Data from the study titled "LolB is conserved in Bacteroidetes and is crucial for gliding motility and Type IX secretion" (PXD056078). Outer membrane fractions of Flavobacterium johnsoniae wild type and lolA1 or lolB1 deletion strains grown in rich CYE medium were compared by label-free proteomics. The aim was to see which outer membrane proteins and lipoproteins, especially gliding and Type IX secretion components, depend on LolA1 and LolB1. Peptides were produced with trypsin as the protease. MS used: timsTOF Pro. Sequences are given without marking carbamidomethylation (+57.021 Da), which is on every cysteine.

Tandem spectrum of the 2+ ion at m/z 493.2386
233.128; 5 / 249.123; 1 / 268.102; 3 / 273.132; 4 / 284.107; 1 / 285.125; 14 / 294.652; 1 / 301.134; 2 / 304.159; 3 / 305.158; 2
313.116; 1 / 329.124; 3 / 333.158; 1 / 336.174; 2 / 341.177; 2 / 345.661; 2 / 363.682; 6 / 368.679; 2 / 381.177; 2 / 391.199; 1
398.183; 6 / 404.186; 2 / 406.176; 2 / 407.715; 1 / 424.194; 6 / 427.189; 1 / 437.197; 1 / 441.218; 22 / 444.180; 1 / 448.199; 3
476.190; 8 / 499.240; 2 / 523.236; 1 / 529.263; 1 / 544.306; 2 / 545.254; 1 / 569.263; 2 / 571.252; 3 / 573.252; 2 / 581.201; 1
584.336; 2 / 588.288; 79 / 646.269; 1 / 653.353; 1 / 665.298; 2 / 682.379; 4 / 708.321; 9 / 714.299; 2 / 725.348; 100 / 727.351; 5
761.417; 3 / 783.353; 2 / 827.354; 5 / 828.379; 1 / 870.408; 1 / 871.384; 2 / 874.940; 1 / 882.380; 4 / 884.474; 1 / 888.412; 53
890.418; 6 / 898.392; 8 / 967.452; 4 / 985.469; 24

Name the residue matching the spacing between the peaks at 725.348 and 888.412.
The gap comes to 163.064. The residue that fits is tyrosine (Y), residue mass 163.063.

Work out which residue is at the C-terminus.
It is arginine (R).

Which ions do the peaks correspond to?
233.13: a_2 | 273.13: b_4²⁺ | 294.65: y_4²⁺ | 304.16: y_2 | 398.18: b_3 | 406.18: b_6²⁺ | 424.19: y_3-NH3 | 441.22: y_3 | 448.20: internal YHF | 545.25: b_4 | 571.25: y_4-NH3 | 588.29: y_4 | 708.32: y_5-NH3 | 725.35: y_5 | 870.41: y_6-H2O | 871.38: y_6-NH3 | 888.41: y_6 | 985.47: p

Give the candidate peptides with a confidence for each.
PYHFHER (high, 99%)

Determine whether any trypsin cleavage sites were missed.
Missed cleavages: none.

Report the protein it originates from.
Transporter (SAMN05444388_102590, A0A1M5JLB0), residues 112 to 118; the same sequence is also encoded elsewhere (other genes: 1).